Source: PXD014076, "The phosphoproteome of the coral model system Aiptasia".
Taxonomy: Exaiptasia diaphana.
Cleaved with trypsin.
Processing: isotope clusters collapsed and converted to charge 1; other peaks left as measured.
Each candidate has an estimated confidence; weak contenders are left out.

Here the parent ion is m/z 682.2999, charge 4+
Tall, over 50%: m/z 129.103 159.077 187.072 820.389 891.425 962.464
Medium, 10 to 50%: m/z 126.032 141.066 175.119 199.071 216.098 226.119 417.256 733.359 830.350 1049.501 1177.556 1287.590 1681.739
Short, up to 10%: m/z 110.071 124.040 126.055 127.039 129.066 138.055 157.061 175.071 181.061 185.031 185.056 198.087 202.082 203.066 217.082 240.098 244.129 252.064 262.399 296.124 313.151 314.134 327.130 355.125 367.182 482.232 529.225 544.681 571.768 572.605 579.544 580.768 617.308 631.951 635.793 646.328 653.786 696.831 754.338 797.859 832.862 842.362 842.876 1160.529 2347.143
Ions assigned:
| m/z | ion |
|---|---|
| 157.061 | int SS-H2O |
| 159.077 | a2 |
| 175.071 | int SS |
| 175.119 | y1 |
| 185.056 | int SD-H2O |
| 187.072 | b2 |
| 198.087 | int SQ-H2O |
| 199.071 | int ES-H2O |
| 202.082 | int SN |
| 203.066 | int SD |
| 216.098 | int SQ |
| 217.082 | int ES |
| 244.129 | int DK |
| 296.124 | int PSE-H2O |
| 314.134 | int PSE |
| 367.182 | y6++ |
| 417.256 | y3 |
| 529.225 | int PSESQ |
| 580.768 | y11-NH3++ |
| 646.328 | y5 |
| 696.831 | y13++ |
| 733.359 | y6 |
| 754.338 | y14++ |
| 797.859 | y15++ |
| 820.389 | y7 |
| 830.350 | b8 |
| 832.862 | y16-NH3++ |
| 891.425 | y8 |
| 962.464 | y9 |
| 1049.501 | y10 |
| 1160.529 | y11-NH3 |
| 1177.556 | y11 |
| 1287.590 | y12-H2O |
| 1681.739 | y16 |
Suggested sequence: GESDKPSESQSSN[Deamidated]SQQSAASSNDNKR, 95%
Bonds covered: 15 of 25; Protein: 5'-3' exoribonuclease (A0A913XLV4); Protein's organism: Exaiptasia diaphana; Neutral mass: 2725.170 Da; Residues the ladder does not order: G1-E2, S3-E8, S9-Q10, S14-Q15, N22-D23, N24-K25